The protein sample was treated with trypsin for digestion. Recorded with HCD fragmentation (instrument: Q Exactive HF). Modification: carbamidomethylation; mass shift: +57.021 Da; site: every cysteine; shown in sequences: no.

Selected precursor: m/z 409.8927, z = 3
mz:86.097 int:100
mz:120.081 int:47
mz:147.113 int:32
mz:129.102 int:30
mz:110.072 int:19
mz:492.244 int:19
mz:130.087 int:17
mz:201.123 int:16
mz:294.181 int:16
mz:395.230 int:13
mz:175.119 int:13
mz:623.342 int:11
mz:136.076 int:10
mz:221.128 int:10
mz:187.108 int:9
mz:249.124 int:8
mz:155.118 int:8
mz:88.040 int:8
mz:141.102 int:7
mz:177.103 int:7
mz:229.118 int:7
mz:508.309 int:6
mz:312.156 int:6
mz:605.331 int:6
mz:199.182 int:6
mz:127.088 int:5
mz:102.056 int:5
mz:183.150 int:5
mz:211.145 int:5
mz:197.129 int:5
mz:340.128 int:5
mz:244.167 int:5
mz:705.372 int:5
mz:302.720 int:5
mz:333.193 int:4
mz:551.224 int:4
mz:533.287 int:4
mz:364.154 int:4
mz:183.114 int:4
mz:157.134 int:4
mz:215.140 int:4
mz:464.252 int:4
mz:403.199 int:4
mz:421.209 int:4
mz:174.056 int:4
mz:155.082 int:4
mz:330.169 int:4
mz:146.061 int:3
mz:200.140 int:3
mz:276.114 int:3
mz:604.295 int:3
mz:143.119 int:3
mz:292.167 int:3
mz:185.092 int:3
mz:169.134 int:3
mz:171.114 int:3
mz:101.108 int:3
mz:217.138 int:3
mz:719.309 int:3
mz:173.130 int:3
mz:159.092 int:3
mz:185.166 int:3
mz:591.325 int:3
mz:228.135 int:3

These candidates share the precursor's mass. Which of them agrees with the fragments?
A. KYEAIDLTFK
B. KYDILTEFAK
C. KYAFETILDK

A
Matched b and y fragment ions: 9 for A, 3 for B and 2 for C.

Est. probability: 99%
Interpreted peaks: imm L/I at 86.097, imm F at 120.081, y1 at 147.113, y1-H2O at 129.102, b4 at 492.244, y1-NH3 at 130.087, internal ID-CO at 201.123, y2 at 294.181, y3 at 395.230, y5 at 623.342, imm Y at 136.076, internal TF-CO at 221.128, internal TF at 249.124, imm D at 88.040, internal ID at 229.118, y4 at 508.309, internal DLT-H2O at 312.156, b5 at 605.331, imm E at 102.056, internal LT-H2O at 197.129, internal YEA at 364.154, internal LT at 215.140, a4 at 464.252, b3-H2O at 403.199, b3 at 421.209, internal DLT at 330.169, b2 at 292.167, a1 at 101.108